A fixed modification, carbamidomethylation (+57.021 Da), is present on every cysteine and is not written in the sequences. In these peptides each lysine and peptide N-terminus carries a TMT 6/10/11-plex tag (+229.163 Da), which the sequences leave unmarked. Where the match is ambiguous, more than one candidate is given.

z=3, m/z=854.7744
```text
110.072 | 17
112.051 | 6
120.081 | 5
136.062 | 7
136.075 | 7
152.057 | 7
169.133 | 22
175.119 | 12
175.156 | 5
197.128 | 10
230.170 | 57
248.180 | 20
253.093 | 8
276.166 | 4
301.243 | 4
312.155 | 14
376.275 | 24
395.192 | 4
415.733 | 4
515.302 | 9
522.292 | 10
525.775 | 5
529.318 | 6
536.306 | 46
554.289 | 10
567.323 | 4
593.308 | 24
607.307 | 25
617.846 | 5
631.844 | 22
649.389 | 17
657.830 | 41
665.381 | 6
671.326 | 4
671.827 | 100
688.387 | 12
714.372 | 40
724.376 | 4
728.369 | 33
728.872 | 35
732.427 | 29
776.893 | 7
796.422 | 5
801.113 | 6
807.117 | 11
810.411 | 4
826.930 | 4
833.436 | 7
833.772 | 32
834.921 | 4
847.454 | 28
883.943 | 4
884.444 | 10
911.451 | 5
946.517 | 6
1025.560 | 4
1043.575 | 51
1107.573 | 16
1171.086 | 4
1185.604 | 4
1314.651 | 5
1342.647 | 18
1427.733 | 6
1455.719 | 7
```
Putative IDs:
  YKY(+79.97)GYEIPVDM(+15.99)LCK, probability 60%
  Y(+79.97)KYGYEIPVDM(+15.99)LCK, probability 40%
The doubt is over which residue is modified.
Protein match: Proteasome subunit alpha type-6 (PSMA6, P60900) | Species: Homo sapiens | Measured neutral mass: 2561.301 Da
Explained peaks for the first candidate:
136.075 → imm Y
230.170 → cleaved tag
312.155 → internal PVD
376.275 → y1+
522.292 → y7-CH4SO++
525.775 → b4++
536.306 → y2+
554.289 → y7++
607.307 → b5++
649.389 → y3+
671.827 → b6++
728.369 → b7++
728.872 → b7++ iso1
732.427 → y4-CH4SO+
776.893 → b8++
796.422 → y4+
833.436 → precursor-CH4SO+++
847.454 → y5-CH4SO+
883.943 → b10++
911.451 → y5+
946.517 → y6-CH4SO+
1043.575 → y7-CH4SO+
1107.573 → y7+
1314.651 → a6+
1342.647 → b6+
1427.733 → a7+
1455.719 → b7+

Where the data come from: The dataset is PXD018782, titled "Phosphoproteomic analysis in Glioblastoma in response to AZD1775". The sample under study is from Homo sapiens. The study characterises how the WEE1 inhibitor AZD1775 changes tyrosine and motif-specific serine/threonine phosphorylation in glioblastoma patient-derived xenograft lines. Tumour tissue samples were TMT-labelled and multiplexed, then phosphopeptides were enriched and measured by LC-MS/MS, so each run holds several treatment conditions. Recorded for this sample: strain: patient-derived xenograft line GBM84; material: glioblastoma xenograft tumour tissue; health: glioblastoma; method: TMT6plex labelling. Digest: trypsin. Fragmentation was carried out by HCD.